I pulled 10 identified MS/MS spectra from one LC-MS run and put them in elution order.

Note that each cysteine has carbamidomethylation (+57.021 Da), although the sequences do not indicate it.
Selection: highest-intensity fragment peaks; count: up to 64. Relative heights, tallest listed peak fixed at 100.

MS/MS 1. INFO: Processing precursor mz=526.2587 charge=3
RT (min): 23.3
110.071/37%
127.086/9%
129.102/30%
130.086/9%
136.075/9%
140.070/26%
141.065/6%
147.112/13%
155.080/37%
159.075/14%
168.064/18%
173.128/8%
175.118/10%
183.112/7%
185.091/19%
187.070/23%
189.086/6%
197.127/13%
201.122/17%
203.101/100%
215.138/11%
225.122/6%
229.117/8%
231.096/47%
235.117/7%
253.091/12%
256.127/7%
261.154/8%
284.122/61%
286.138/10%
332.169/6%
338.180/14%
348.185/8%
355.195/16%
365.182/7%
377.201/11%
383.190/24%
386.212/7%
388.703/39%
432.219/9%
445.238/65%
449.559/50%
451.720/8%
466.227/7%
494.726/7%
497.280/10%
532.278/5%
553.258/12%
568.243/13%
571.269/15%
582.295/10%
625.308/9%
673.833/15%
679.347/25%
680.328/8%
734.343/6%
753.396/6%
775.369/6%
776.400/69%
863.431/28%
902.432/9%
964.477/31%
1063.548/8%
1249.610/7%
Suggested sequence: TEPGEVTSPPHPSNK, probability 0.99
Backbone bonds with an ion: 12 of 14
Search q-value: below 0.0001
Taxon: Sparus aurata
Order taken from the database: T1-E2, G4-E5
Peak annotations:
mz,ion
110.071,imm. H
127.086,internal PG-CO
129.102,y1-H2O+
130.086,y1-NH3+
147.112,y1+
155.080,internal PG
159.075,internal GE-CO
173.128,internal VT-CO
183.112,internal VT-H2O
185.091,internal SP
187.070,internal GE
189.086,internal TS
201.122,internal VT
203.101,a2+
229.117,internal EV
231.096,b2+
235.117,internal PH
261.154,y2+
284.122,internal EPG
286.138,internal GEV
332.169,internal PPH
348.185,y3+
383.190,internal PGEV
388.703,y7++
432.219,y8++
445.238,y4+
449.559,y13+++
532.278,y10++
571.269,internal PGEVTS
582.295,y5+
625.308,y12++
673.833,y13++
679.347,y6+
776.400,y7+
863.431,y8+
964.477,y9+
1063.548,y10+
1249.610,y12+

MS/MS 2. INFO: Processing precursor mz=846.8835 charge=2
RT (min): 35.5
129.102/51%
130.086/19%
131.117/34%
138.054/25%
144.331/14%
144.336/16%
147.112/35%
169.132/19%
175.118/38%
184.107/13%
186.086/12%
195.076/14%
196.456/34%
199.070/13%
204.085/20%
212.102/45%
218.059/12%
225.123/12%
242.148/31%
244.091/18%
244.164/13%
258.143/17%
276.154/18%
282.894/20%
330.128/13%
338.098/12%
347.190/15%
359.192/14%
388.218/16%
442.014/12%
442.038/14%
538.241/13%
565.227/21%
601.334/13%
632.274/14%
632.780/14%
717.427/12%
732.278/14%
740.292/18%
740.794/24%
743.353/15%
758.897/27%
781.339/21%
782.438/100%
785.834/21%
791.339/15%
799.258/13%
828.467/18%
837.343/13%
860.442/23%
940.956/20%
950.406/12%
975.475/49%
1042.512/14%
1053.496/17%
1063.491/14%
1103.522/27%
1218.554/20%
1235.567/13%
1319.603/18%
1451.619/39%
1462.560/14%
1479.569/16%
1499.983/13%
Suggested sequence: LQGCMQSQQGLDAEK, probability 0.90
Backbone bonds with an ion: 6 of 14
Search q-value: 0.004
Taxon: Sparus aurata
Order taken from the database: L1-Q2, G3-M5, S7-D12
Peak annotations:
mz,ion
129.102,y1-H2O+
130.086,y1-NH3+
147.112,y1+
225.123,b2-NH3+
242.148,b2+
258.143,y2-H2O+
276.154,y2+
347.190,y3+
743.353,y7-NH3+
781.339,y14-H2O++
975.475,y9+
1103.522,y10+
1451.619,y13+

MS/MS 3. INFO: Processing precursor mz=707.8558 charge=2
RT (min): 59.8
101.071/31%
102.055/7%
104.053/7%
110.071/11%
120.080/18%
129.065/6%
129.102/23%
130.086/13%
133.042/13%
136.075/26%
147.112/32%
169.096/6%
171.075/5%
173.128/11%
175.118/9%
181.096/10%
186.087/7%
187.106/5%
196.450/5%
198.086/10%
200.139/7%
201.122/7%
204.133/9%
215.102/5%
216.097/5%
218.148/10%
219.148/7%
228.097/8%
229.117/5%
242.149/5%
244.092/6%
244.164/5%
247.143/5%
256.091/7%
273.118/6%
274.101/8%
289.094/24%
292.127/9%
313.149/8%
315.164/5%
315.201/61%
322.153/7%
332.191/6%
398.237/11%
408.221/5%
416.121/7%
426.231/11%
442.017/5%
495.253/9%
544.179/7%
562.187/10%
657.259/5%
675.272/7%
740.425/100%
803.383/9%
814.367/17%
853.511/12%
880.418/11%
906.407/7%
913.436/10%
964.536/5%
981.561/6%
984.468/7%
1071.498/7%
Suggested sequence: DGTCQIPSAGLPAK, probability 0.99
Backbone bonds with an ion: 7 of 13
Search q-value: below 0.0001
Taxon: Sparus aurata
Order taken from the database: D1-T3, P7-L11
Peak annotations:
mz,ion
101.071,imm. Q
129.102,y1-H2O+
130.086,y1-NH3+
133.042,imm. C(cam)
147.112,y1+
198.086,internal SAG-H2O
200.139,y2-H2O+
201.122,y2-NH3+
216.097,internal SAG
218.148,y2+
242.149,internal AGL
256.091,b3-H2O+
274.101,b3+
313.149,internal PSAG
315.201,y3+
416.121,b4-H2O+
426.231,internal QIPS
544.179,b5-H2O+
562.187,b5+
657.259,b6-H2O+
675.272,b6+
740.425,y8+
853.511,y9+
964.536,y10-NH3+
981.561,y10+

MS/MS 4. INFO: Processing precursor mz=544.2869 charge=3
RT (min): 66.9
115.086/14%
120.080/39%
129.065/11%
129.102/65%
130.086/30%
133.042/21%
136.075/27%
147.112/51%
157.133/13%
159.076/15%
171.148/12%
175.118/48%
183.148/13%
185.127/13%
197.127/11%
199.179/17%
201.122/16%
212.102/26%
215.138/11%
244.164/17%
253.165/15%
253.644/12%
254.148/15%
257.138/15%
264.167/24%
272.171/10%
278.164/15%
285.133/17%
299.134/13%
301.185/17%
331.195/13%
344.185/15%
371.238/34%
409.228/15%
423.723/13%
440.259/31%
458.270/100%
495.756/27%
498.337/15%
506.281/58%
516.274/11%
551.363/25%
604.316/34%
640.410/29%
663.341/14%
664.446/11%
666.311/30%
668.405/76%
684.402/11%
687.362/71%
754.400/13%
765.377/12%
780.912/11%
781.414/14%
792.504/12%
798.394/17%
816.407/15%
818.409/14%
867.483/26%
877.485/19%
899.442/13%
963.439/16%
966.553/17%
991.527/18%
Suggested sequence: RITSPLM[Oxidation]EPNSIEK, probability 0.99
Backbone bonds with an ion: 7 of 13
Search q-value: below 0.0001
Taxon: Sparus aurata
Order taken from the database: R1-T3, P9-E13
Peak annotations:
mz,ion
129.102,y1-H2O+
130.086,y1-NH3+
147.112,y1+
253.165,b2-NH3+
278.164,b5++
299.134,internal PNS
344.185,y6++
371.238,b3+
440.259,b4-H2O+
458.270,b4+
640.410,a6+
668.405,b6+
687.362,y6+
798.394,y7-H2O+
816.407,y7+
899.442,y8-CH4SO+
963.439,y8+

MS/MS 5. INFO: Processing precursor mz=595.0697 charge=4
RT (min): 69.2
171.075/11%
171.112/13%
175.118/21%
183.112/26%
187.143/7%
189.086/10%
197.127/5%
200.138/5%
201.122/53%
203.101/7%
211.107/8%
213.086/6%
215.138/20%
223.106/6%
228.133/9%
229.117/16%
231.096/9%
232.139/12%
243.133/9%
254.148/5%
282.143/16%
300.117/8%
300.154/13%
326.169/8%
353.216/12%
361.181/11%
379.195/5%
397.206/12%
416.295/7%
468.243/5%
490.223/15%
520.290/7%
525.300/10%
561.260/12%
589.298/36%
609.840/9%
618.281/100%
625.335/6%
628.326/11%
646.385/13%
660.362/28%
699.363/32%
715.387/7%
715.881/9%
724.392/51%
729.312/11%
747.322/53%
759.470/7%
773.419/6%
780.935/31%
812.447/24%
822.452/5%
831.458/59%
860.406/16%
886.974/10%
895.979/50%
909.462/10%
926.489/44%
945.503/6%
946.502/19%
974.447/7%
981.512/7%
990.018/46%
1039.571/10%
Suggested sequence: EVAVSTETLQTSRSEITEIKR, probability 0.99
Backbone bonds with an ion: 14 of 20
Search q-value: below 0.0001
Taxon: Sparus aurata
Order taken from the database: E1-V2, S12-E15, T17-E18, I19-K20
Peak annotations:
mz,ion
171.075,internal ST-H2O
171.112,internal VA
175.118,y1+
187.143,internal TL-CO
189.086,internal ST
197.127,internal TL-H2O
200.138,y3-NH3++
201.122,a2+
203.101,internal TE-CO
211.107,b2-H2O+
213.086,internal TE-H2O
215.138,internal TL
229.117,b2+
231.096,internal TE
243.133,internal EI
282.143,b3-H2O+
300.154,b3+
416.295,y3+
468.243,b5-H2O+
609.840,y10++
646.385,y5+
660.362,y11++
715.387,y12-H2O++
715.881,y12-NH3++
724.392,y12++
759.470,y6+
780.935,y13++
822.452,y14-H2O++
831.458,y14++
886.974,y15-H2O++
895.979,y15++
946.502,y16++
981.512,y17-NH3++
990.018,y17++
Likely interfering peptide: KLEQEALNLEGAEEGR, charge 3, m/z 595.97; its peaks: y2+ 232.139, y3+ 361.181, y4+ 490.223, y5+ 561.260, y6+ 618.281, b5+ 628.326, b6+ 699.363, y7+ 747.322, b7+ 812.447, y8+ 860.406, b8+ 926.489, y9+ 974.447, b9+ 1039.571

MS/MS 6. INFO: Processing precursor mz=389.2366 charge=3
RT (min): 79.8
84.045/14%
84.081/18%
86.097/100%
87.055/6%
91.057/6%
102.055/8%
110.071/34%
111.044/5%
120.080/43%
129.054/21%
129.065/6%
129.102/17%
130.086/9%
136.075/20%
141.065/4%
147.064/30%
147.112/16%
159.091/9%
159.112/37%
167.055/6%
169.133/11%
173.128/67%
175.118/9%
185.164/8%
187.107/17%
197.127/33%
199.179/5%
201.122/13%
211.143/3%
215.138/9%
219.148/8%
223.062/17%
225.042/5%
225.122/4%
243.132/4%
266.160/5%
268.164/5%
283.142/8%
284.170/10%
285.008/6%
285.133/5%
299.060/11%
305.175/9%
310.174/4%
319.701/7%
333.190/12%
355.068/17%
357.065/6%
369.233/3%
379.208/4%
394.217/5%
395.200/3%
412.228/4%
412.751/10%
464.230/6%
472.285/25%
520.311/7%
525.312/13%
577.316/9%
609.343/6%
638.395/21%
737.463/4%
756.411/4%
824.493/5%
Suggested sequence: ELVSVLLQHK, probability 0.99
Backbone bonds with an ion: 8 of 9
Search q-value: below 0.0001
Taxon: Sparus aurata
Order taken from the database: E1-L2
Peak annotations:
mz,ion
84.045,imm. E-H2O
84.081,imm. K-NH3
86.097,imm. L/I
102.055,a1+
110.071,imm. H
129.102,y1-H2O+
130.086,y1-NH3+
147.112,y1+
215.138,a2+
225.122,b2-H2O+
243.132,b2+
266.160,y2-H2O+
284.170,y2+
319.701,y5++
369.233,y6++
379.208,internal LQH
394.217,y3-H2O+
395.200,y3-NH3+
412.228,y3+
412.751,y7++
525.312,y4+
638.395,y5+
737.463,y6+
824.493,y7+

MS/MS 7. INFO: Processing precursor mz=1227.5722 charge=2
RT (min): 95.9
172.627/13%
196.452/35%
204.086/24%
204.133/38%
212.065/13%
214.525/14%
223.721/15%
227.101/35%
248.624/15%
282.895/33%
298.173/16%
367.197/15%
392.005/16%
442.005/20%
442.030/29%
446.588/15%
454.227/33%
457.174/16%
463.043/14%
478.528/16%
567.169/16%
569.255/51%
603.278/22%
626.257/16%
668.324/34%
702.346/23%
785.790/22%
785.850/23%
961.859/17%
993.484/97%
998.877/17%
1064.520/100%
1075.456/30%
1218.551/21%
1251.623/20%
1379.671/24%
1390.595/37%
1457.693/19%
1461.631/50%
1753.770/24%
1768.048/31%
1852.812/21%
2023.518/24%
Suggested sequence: KVMEDVEEDESVAPEVVDSYGK, probability 0.90
Backbone bonds with an ion: 10 of 21
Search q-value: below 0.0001
Taxon: Sparus aurata
Order taken from the database: K1-D5, E7-D9, E10-V12, P14-V16, G21-K22
Peak annotations:
mz,ion
204.133,y2+
227.101,internal PE
367.197,y3+
454.227,y4+
569.255,y5+
603.278,b5+
668.324,y6+
702.346,b6+
993.484,y9+
1064.520,y10+
1075.456,b9+
1218.551,prec-H2O++
1379.671,y13+
1390.595,b12+
1461.631,b13+

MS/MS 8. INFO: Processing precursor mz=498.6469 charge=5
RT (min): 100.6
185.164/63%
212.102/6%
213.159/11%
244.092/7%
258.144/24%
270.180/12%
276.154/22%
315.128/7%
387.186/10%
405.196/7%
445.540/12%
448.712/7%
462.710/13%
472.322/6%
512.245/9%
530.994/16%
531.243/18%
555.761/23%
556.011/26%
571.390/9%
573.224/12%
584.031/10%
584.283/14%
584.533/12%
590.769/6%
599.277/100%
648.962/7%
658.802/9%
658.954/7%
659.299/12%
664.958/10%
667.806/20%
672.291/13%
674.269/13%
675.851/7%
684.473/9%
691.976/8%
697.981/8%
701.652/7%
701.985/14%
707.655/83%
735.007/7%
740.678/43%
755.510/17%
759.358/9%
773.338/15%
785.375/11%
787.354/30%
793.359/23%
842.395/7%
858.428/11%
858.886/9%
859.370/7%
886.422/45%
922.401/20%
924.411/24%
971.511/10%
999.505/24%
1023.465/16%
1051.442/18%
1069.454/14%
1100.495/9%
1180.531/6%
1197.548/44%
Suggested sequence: GVLVGERDDTIHPNYRFDEEK, probability 0.90
Backbone bonds with an ion: 7 of 20
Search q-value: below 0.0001
Taxon: Sparus aurata
Order taken from the database: G1-L3, G5-I11, N14-D18, E20-K21
Peak annotations:
mz,ion
258.144,y2-H2O+
270.180,b3+
276.154,y2+
387.186,y3-H2O+
405.196,y3+
445.540,y10+++
590.769,y9-NH3++
599.277,y9++
658.802,y10-H2O++
659.299,y10-NH3++
667.806,y10++
707.655,y17+++
740.678,y18+++
793.359,internal PNYRFD
1023.465,y16-H2O++
1100.495,y8+
1180.531,y9-NH3+
1197.548,y9+

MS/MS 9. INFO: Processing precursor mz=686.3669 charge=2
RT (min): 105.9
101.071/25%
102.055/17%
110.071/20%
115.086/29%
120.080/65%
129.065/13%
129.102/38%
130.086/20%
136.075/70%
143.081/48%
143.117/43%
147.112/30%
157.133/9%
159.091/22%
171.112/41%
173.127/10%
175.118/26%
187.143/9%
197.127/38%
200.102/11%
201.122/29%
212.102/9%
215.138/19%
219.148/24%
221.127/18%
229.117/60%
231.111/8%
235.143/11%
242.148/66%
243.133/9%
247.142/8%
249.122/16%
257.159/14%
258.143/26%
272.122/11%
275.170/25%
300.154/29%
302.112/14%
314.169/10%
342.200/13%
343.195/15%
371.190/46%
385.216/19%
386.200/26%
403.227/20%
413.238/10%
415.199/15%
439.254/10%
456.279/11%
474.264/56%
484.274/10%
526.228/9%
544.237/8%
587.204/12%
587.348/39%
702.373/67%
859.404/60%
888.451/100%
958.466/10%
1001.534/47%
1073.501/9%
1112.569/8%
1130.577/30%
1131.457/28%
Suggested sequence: AAVELWDIAQQK, probability 0.99
Backbone bonds with an ion: 10 of 11
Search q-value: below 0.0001
Taxon: Sparus aurata
Order taken from the database: none
Peak annotations:
mz,ion
101.071,imm. Q
102.055,imm. E
115.086,a2+
129.102,y1-H2O+
130.086,y1-NH3+
143.081,b2+
143.117,internal AV-CO
147.112,y1+
159.091,imm. W
171.112,internal AV
200.102,internal AQ
201.122,internal VE-CO
215.138,internal EL-CO
229.117,internal VE
242.148,b3+
243.133,internal EL
257.159,y2-H2O+
258.143,y2-NH3+
275.170,y2+
300.154,internal AVE
302.112,internal WD
342.200,internal VEL
343.195,a4+
371.190,b4+
385.216,y3-H2O+
386.200,y3-NH3+
403.227,y3+
413.238,internal AVEL
456.279,a5+
474.264,y4+
484.274,b5+
544.237,internal ELWD
587.348,y5+
702.373,y6+
888.451,y7+
1001.534,y8+
1112.569,y9-H2O+
1130.577,y9+

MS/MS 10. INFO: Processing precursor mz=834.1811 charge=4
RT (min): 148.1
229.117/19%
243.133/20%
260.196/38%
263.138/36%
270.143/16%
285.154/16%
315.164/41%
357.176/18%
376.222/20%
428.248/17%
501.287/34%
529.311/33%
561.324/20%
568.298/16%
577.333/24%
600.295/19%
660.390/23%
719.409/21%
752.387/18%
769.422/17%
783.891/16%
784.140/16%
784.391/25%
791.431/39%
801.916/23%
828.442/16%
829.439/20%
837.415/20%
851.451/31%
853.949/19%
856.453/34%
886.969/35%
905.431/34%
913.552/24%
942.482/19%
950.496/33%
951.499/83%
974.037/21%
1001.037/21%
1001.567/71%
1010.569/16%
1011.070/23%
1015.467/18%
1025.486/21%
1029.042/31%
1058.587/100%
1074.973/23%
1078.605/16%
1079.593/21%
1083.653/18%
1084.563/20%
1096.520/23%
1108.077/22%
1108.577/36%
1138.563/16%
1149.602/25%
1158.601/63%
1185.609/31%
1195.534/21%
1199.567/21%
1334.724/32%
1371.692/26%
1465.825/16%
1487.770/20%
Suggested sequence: SLNLESNFITGTGVQAVVDALRDNDTLTEIK, probability 0.90
Backbone bonds with an ion: 11 of 30
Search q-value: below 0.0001
Taxon: Sparus aurata
Order taken from the database: S1-N3, E5-F8, G11-T12, G13-Q15, D19-E29, I30-K31
Peak annotations:
mz,ion
260.196,y2+
285.154,internal GVQ
315.164,b3+
357.176,internal NLE
428.248,b4+
752.387,y13++
801.916,y14++
851.451,y15++
886.969,y16++
905.431,b8+
942.482,y17-NH3++
1029.042,y19++
1108.077,y21++
1108.577,y21++ isotope
1149.602,y22-H2O++
1158.601,y22++

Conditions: The sample derives from Sparus aurata. The sample: material: skin mucus; treatment: hypoxia. The proteins had been digested by trypsin. The data come from Q Exactive.